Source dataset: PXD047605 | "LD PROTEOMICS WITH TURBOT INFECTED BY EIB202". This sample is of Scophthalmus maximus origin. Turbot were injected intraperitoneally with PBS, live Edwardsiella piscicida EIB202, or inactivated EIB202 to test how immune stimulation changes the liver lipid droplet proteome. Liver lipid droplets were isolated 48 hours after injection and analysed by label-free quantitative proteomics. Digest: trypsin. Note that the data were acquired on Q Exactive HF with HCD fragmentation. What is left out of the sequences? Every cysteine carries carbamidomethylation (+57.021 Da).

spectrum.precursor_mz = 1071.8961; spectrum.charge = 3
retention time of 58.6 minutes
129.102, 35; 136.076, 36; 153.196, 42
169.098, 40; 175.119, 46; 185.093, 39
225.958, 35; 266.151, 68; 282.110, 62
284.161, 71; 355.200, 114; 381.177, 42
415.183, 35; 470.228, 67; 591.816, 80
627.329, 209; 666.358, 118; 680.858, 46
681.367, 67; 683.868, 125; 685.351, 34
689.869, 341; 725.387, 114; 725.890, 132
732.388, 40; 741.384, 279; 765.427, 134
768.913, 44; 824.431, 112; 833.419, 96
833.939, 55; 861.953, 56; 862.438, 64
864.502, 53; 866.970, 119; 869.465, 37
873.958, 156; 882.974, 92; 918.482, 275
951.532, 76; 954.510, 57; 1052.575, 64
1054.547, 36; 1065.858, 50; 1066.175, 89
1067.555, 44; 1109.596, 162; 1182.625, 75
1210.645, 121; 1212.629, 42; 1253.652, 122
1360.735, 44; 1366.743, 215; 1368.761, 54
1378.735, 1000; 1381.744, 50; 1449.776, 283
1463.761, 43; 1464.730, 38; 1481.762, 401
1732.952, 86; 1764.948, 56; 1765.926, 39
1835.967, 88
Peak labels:
- y14, 1378.735
- b13, 1481.762
- y14 2+, 689.869
- y15, 1449.776
- b13 2+, 741.384
- b17 2+, 918.482
- b12, 1366.743
- b11 2+, 627.329
- y11, 1109.596
- b16-H2O 2+, 873.958
- y7, 765.427
- y15 2+ isotope, 725.890
- b12 2+, 683.868
- b11, 1253.652
- y12, 1210.645
- y18 2+, 866.970
- y6, 666.358
- int(PSVA), 355.200
- y15 2+, 725.387
- b15-H2O 2+, 824.431
- b15 2+, 833.419
- b16 2+, 882.974
- b17, 1835.967
- y18, 1732.952
- b10 2+, 591.816
- y9, 951.532
- b10, 1182.625
- int(PSV), 284.161
- int(PSV-H2O), 266.151
- y14-NH3 2+, 681.367
- y10, 1052.575
- b8, 954.510
- b16, 1764.948
- y8, 864.502
- y1, 175.119
- y14-H2O 2+, 680.858
- y14-H2O, 1360.735
- b13-H2O, 1463.761
- int(AP), 169.098
- b13-H2O 2+, 732.388
- int(PS), 185.093
- b13-NH3, 1464.730
- imm(Y), 136.076
- int(DIDA), 415.183
Candidate sequences:
* KPIHLSYDIDAIDPSVAPATGTSVVGGLTYR (99%)
Elemental formula: C144H229N37O46 | Intensity explained: 86% | Backbone bonds with an ion: 16 of 30 | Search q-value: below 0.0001 | Observed mass: 3212.666 Da | Order not fixed by the main ion series: K1-D8, I9-D10, P14-S15, P18-A19, G26-Y30